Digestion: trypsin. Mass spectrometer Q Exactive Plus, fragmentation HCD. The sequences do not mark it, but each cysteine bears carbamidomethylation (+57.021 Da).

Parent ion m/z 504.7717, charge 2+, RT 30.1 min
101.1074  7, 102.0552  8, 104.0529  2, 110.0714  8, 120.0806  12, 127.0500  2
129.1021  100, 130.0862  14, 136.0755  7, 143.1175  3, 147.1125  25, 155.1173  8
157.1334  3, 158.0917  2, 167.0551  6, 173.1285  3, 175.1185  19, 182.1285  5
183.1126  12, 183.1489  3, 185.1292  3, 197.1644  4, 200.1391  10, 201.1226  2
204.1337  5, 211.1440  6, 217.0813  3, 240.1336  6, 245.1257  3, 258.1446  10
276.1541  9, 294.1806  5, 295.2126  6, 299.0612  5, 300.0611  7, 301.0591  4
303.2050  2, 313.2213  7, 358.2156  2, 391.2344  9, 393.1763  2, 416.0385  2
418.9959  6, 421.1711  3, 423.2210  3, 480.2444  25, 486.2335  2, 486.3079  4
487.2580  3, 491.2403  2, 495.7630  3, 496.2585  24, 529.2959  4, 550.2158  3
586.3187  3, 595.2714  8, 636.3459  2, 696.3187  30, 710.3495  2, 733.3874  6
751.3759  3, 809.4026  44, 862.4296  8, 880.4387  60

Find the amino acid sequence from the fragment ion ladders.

Converting the precursor at m/z 504.7717 (2+) to neutral mass gives 1007.529 Da.

Take water plus a proton (19.018) as the start and read the y series from the C-terminus:
y1 147.1125: +128.0947 = K
y2 276.1541: +129.0416 = E
y3 423.2210: +147.0669 = F
y4 480.2444: +57.0234 = G
y5 595.2714: +115.0270 = D
y6 696.3187: +101.0473 = T
y7 809.4026: +113.0839 = L/I
y8 880.4387: +71.0361 = A
Subtracting the last y ion from MH+: 128.10 = K

b-ion ladder, read starting at the N-terminus, from a single proton (1.007):
b2 200.1391: +199.1318 = a gap that could be A + K
b3 313.2213: +113.0822 = L/I
b5 529.2959: +216.0746 = a gap that could be D + T, or E + S
b6 586.3187: +57.0228 = G
b7 733.3874: +147.0687 = F
b8 862.4296: +129.0422 = E
From: last b ion; to: whole peptide (MH+ - H2O); difference: 128.10 = K

We match the spectrum to KAITDGFEK, calculated mass 1007.529 Da. Note that the steps do not separate L from I.

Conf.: 99%
Peak assignments: 147.1125: y1 | 276.1541: y2 | 423.2210: y3 | 480.2444: y4 | 595.2714: y5 | 696.3187: y6 | 809.4026: y7 | 880.4387: y8 | 200.1391: b2 | 313.2213: b3 | 529.2959: b5 | 586.3187: b6 | 733.3874: b7 | 862.4296: b8 | 129.1021: y1-H2O | 130.0862: y1-NH3 | 258.1446: y2-H2O | 182.1285: b2-H2O | 183.1126: b2-NH3 | 295.2126: b3-H2O | 101.1074: a1 | 495.7630: p-H2O++ | 496.2585: p-NH3++ | 157.1334: internal AI-CO | 185.1292: internal AI | 217.0813: internal TD | 421.1711: internal TDGF | 102.0552: Imm-E | 120.0806: Imm-F